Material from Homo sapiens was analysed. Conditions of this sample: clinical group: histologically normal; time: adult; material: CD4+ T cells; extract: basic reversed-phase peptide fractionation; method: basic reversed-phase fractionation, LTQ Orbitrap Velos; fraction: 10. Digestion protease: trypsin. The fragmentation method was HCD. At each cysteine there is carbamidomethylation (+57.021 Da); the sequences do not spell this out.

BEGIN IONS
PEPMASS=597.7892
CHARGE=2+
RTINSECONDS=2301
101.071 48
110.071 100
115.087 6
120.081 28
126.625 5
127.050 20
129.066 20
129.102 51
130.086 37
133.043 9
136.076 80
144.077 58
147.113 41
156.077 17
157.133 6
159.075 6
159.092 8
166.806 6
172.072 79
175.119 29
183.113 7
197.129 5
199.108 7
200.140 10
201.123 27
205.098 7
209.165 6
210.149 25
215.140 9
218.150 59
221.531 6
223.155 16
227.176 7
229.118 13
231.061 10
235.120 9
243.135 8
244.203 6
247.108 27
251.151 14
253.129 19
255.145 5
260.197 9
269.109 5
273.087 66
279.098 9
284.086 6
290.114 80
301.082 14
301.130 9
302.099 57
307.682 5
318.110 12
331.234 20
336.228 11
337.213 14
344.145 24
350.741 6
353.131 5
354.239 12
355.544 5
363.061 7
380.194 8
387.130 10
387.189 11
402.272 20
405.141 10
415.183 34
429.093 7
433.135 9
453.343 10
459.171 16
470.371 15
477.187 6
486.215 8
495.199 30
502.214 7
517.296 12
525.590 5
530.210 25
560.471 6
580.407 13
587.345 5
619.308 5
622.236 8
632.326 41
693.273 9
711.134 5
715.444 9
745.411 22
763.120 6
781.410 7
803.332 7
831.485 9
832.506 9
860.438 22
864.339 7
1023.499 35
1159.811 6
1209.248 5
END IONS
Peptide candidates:
#1 (+43.01)-QYDIDDAIAK (very strong)
Molecular formula: C51H79N13O20
Calculated monoisotopic mass: 1193.5564 Da
Precursor mass error: +6.2 ppm
Protein's organism: Homo sapiens
Measured neutral mass: 1193.564 Da
Residues whose order the peaks leave open: none
Peak identities:
Q immonium: 101.071
y1-H2O: 129.102
y1-NH3: 130.086
Y immonium: 136.076
a1: 144.077
y1: 147.113
b1: 172.072
y2-H2O: 200.140
y2-NH3: 201.123
y2: 218.150
int. DDA: 302.099
b2-NH3: 318.110
y3: 331.234
int. DID: 344.145
y4: 402.272
int. IDDA: 415.183
b3-NH3: 433.135
int. DIDD: 459.171
y5: 517.296
y6: 632.326
y7: 745.411
y8: 860.438
b7: 864.339
y9: 1023.499